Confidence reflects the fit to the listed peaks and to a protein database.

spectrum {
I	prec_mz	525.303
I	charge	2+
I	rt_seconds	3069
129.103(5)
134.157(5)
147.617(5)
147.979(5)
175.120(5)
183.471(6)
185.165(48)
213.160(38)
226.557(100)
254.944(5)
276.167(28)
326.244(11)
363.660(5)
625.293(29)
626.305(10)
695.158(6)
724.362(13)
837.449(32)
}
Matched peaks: 185.165 = a2, 213.160 = b2, 837.449 = y7, 625.293 = y5, 276.167 = y2, 724.362 = y6, 326.244 = b3, 175.120 = y1
Sequence: IVLVYADTR
Assignment confidence: 0.99
Modified residues: none; Calculated mass: 1048.5917 Da; Intensity explained: 57%; Backbone bonds with an ion: 5 of 8; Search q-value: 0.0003; Protein: 4-hydroxy-3-methylbut-2-enyl diphosphate reductase (SAMN02745226_01631, A0A1M7T773); Location: 58-66; Organism: Fervidobacterium gondwanense; Precursor neutral mass: 1048.591 Da; Stretches of unproven order: I1-V2, Y5-D7

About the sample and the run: organism=Fervidobacterium gondwanense DSM 13020. Sample details: strain: DSM 13020; genome: CP126501. Enzyme used for proteolysis: trypsin. The instrument in this experiment was Orbitrap Exploris 480.